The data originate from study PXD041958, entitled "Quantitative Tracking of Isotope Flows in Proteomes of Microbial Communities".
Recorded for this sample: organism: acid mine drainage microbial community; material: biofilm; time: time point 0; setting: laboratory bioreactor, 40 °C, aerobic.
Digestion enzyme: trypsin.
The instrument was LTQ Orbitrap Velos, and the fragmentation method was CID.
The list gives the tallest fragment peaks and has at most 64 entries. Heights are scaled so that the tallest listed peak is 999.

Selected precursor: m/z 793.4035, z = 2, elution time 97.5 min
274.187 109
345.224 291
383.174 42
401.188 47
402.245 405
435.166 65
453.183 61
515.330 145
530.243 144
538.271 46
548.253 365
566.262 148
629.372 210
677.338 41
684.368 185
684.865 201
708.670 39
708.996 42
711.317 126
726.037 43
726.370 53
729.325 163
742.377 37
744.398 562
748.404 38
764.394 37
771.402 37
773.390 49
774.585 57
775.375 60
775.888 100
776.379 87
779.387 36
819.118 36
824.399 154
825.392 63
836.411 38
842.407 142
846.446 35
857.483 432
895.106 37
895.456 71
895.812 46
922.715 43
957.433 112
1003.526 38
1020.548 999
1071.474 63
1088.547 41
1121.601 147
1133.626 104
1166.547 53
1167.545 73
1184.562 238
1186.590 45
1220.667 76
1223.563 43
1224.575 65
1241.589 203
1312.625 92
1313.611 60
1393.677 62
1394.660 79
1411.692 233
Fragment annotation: 274.187 -> y2, 345.224 -> y3, 402.245 -> y4, 515.330 -> y5, 629.372 -> y6, 744.398 -> y7, 857.483 -> y8, 1020.548 -> y9, 1133.626 -> y10, 1220.667 -> y11, 684.368 -> y12^2+, 453.183 -> b4, 566.262 -> b5, 729.325 -> b6, 842.407 -> b7, 957.433 -> b8, 1071.474 -> b9, 1184.562 -> b10, 1241.589 -> b11, 1312.625 -> b12, 1411.692 -> b13, 1003.526 -> y9-NH3, 435.166 -> b4-H2O, 548.253 -> b5-H2O, 711.317 -> b6-H2O, 824.399 -> b7-H2O, 1166.547 -> b10-H2O, 1167.545 -> b10-NH3, 1223.563 -> b11-H2O, 1393.677 -> b13-H2O, 1394.660 -> b13-NH3, 538.271 -> a5, 684.865 -> y12^2+ isotope
Putative peptide: SMFSIYLDNLGAVR (prob. 99%)
Molecular formula: C71H112N18O21S; Monoisotopic mass: 1584.7970 Da; Error: -2.9 ppm; Matched intensity: 79%; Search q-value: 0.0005; Measured neutral mass: 1584.792 Da